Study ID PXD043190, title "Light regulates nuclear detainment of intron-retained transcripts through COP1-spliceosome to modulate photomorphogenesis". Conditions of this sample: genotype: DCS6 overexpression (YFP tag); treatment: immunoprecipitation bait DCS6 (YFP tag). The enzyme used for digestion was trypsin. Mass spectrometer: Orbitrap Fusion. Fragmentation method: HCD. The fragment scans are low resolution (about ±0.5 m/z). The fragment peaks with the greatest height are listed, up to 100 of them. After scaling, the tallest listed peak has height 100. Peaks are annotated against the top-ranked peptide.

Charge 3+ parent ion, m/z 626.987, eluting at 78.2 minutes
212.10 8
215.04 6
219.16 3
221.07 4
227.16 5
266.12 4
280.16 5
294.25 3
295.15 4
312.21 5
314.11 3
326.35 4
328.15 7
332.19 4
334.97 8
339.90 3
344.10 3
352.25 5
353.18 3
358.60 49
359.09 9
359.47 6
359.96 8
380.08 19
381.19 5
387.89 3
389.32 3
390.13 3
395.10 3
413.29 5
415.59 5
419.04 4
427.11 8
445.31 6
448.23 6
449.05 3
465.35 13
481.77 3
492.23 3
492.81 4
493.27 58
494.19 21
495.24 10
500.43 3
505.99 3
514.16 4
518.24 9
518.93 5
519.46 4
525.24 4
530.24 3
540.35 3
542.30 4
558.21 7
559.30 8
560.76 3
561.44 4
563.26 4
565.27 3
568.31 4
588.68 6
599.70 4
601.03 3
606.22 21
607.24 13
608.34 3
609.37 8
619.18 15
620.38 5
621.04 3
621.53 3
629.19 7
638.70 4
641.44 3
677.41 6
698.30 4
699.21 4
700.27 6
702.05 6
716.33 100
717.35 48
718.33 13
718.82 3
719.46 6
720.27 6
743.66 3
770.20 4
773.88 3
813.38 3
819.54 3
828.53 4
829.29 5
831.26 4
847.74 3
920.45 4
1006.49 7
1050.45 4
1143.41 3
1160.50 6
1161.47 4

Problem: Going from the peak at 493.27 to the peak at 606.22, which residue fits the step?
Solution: The residue mass of leucine or isoleucine (L/I) is 113.08, which matches the gap of 112.95.

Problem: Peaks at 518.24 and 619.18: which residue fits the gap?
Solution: A residue mass of 101.05, that of threonine (T), matches the observed gap of 100.94.

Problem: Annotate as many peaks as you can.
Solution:
716.33: y6
493.27: b5
358.60: y6^2
717.35: y6 13C
494.19: b5 13C
606.22: b6
380.08: b4
619.18: y5
518.24: y4
1160.50: y10
381.19: b4 13C
266.12: b3
1161.47: y10 13C
1050.45: b10
698.30: y6-H2O

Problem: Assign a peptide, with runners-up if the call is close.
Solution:
  [-17.0265]-QGPNILLDDTLPTEVDR (0.99)

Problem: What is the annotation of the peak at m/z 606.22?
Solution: For m/z 606.22, the assignment is b6: the first 6 residues (QGPNIL), charge 1+.